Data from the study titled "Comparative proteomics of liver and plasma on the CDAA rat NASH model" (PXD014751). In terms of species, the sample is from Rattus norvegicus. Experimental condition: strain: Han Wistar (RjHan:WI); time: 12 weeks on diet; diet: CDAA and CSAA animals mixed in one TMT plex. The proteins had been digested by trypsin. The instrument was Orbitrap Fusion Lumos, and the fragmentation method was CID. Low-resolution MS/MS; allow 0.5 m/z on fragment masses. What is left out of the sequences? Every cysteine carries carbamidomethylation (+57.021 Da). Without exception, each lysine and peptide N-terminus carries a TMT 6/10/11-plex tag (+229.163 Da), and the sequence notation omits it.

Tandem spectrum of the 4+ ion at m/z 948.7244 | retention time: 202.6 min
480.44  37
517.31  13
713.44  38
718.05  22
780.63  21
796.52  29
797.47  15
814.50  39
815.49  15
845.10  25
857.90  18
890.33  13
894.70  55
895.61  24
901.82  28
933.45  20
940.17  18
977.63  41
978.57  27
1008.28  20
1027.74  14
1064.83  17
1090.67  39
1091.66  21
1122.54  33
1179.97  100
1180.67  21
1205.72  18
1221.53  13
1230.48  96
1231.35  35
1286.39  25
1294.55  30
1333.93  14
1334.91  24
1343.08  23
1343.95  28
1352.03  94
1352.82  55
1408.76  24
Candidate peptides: {"LSSPVTYIDQTDDNIIVETLNHEHYECK": "confident"}
Theoretical neutral mass: 3790.8766 Da
Matched intensity: 67%
Backbone bonds with an ion: 14 of 27
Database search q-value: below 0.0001
Protein's organism: Rattus norvegicus
Neutral mass: 3790.868 Da
Fragment assignments:
1179.97 → y17++
1230.48 → y18++
1352.03 → y20++
894.70 → y12++
977.63 → b7+
1090.67 → b8+
814.50 → b6+
713.44 → b5+
1122.54 → y16++
1294.55 → y19++
796.52 → b6-H2O+
901.82 → y20+++
978.57 → b7+ 13C
845.10 → y11++
718.05 → b11++
780.63 → y10++
1091.66 → b8+ 13C
1205.72 → b9+
1064.83 → y15++
815.49 → b6+ 13C
797.47 → b6-H2O+ 13C
517.31 → b3+
890.33 → b14++